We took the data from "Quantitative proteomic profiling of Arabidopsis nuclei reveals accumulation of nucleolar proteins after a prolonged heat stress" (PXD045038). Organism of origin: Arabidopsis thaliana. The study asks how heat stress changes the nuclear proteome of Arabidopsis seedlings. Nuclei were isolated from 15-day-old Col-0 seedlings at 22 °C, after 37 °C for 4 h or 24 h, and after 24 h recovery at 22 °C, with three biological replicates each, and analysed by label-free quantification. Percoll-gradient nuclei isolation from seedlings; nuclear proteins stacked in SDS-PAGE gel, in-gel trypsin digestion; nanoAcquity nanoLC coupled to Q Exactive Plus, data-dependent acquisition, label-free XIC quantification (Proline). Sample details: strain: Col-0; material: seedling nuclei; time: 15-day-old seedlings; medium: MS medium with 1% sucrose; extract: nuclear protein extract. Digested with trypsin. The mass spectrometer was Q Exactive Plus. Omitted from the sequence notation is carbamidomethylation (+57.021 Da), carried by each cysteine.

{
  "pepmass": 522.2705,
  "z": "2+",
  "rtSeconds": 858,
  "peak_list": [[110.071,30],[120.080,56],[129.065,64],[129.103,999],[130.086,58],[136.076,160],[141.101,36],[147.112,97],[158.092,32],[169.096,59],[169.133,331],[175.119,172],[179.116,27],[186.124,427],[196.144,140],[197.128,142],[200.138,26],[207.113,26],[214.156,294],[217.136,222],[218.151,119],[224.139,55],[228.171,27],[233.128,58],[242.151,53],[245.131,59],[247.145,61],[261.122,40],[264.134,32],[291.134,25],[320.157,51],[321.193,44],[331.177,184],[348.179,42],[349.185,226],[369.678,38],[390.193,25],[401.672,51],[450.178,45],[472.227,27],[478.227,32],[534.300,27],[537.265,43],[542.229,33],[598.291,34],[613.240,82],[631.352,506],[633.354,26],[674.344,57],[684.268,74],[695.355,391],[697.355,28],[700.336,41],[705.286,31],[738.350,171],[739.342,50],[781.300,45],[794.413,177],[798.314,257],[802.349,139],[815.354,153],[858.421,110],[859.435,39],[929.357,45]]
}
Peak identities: 175.119 (y1), 598.291 (y4), 695.355 (y5), 348.179 (y5^2), 858.421 (y6), 186.124 (b2), 349.185 (b3), 158.092 (y1-17), 169.096 (b2-17), 331.177 (b3-18), 321.193 (a3), 136.076 (Y immonium)
Candidate: GKYPYIM[+15.9949]R
Certainty: almost certain, 99%
Modified residues: oxidation on M7
Chemical formula: C48H74N12O12S
Intensity explained: 26%
Bonds covered: 4 of 7
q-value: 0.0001
Observed mass: 1042.526 Da